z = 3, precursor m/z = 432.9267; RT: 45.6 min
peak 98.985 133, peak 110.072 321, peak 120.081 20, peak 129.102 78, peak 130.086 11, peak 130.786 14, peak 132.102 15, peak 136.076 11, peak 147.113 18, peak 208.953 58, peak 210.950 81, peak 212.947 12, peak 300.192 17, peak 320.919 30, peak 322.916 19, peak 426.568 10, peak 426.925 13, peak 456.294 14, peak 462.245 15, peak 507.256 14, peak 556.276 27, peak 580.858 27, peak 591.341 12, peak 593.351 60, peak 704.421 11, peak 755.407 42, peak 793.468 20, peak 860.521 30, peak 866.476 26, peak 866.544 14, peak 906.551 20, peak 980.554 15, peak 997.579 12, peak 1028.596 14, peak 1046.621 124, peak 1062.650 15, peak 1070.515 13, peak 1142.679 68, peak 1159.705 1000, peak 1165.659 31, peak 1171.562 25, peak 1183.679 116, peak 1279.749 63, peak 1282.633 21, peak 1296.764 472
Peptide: HPRLSLHRPAL (confidence 0.99)
Molecular formula: C58H97N21O13
Calculated mass: 1295.7575 Da
Share of listed intensity explained: 66%
Backbone bonds with an ion: 9 of 10
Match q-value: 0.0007
Fragment assignments:
m/z 132.102: y1
m/z 300.192: y3
m/z 456.294: y4
m/z 593.351: y5
m/z 793.468: y7
m/z 906.551: y8
m/z 1062.650: y9
m/z 1159.705: y10
m/z 591.341: b5
m/z 704.421: b6
m/z 997.579: b8
m/z 1165.659: b10
m/z 1142.679: y10-NH3
m/z 980.554: b8-NH3
m/z 426.925: prec-H2O+++
m/z 1296.764: prec
m/z 110.072: imm. H

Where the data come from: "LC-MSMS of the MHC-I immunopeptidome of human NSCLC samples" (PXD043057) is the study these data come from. Sample: Homo sapiens. Sample conditions: material: lung tumor tissue; clinical group: non-small cell lung carcinoma; extract: MHC class I immunoprecipitation (W6/32), eluted peptides. Digestion protocol: none (no protease). Note that the instrument was orbitrap.